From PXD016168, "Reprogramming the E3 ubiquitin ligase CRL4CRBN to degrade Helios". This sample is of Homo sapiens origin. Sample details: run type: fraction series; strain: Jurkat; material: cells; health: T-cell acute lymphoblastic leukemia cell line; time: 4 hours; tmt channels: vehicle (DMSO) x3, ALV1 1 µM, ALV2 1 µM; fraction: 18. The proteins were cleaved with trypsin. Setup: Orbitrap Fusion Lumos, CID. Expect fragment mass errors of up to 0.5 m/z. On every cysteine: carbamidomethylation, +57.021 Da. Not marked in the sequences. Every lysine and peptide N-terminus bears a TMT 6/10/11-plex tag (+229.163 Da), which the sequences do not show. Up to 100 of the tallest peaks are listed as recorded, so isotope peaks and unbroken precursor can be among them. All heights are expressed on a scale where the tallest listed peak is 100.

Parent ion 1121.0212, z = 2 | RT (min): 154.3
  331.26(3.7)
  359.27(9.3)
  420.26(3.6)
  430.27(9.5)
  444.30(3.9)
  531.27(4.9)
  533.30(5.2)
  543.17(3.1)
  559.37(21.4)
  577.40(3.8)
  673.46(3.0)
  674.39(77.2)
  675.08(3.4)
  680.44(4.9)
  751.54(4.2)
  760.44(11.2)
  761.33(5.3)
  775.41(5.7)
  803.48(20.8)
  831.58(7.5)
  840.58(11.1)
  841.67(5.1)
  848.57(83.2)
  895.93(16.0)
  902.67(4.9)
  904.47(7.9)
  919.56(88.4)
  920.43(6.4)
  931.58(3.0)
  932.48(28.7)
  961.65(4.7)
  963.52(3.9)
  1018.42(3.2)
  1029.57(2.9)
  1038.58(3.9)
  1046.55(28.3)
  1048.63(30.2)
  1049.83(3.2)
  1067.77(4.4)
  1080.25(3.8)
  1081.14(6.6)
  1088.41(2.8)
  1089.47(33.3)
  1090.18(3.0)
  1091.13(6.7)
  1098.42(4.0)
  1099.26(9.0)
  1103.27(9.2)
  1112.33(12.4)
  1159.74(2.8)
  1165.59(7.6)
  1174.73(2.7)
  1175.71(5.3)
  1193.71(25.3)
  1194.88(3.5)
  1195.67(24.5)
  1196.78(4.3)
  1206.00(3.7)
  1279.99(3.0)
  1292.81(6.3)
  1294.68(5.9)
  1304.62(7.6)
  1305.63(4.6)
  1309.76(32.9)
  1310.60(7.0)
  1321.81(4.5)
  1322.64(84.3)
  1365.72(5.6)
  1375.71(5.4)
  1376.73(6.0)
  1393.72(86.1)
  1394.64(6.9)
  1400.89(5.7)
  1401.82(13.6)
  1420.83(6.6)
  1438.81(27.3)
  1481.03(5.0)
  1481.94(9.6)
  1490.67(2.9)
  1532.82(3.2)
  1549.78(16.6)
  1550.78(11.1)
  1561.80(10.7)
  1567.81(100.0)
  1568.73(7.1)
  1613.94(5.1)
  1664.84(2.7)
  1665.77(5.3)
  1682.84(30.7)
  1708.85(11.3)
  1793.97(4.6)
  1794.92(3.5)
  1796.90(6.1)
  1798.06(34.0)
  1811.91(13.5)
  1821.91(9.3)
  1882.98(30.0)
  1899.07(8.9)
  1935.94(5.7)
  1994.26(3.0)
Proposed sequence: EAEDEENFEAPAFLNMR, probability 0.99
Mods: only the fixed ones
Molecular formula: C94[13C]4H146N23[15N]O34S
Mass error: +0.9 ppm
Matched intensity: 77%
Bonds covered: 15 of 16
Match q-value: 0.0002
Protein match: Cell division cycle-associated protein 2 (CDCA2, Q69YH5)
Position in protein: 372-388
Organism: Homo sapiens
Stretches of unproven order: M16-R17
Fragment matches: 331.26 a1, 359.27 b1, 420.26 y3, 430.27 b2, 533.30 y4, 559.37 b3, 674.39 b4, 680.44 y5, 751.54 y6, 803.48 b5, 831.58 y7-17, 848.57 y7, 904.47 a6, 919.56 y8, 920.43 y8 13C, 932.48 b6, 1029.57 b7-17, 1046.55 b7, 1048.63 y9, 1049.83 y9 13C, 1112.33 prec-18^2, 1165.59 a8, 1175.71 b8-18, 1193.71 b8, 1194.88 b8 13C, 1195.67 y10, 1196.78 y10 13C, 1292.81 y11-17, 1294.68 a9, 1304.62 b9-18, 1309.76 y11, 1310.60 y11 13C, 1322.64 b9, 1365.72 a10, 1375.71 b10-18, 1376.73 b10-17, 1393.72 b10, 1394.64 b10 13C, 1420.83 y12-18, 1438.81 y12, 1490.67 b11, 1549.78 y13-18, 1561.80 b12, 1567.81 y13, 1568.73 y13 13C, 1664.84 y14-18, 1665.77 y14-17, 1682.84 y14, 1708.85 b13, 1811.91 y15, 1821.91 b14, 1882.98 y16, 1935.94 b15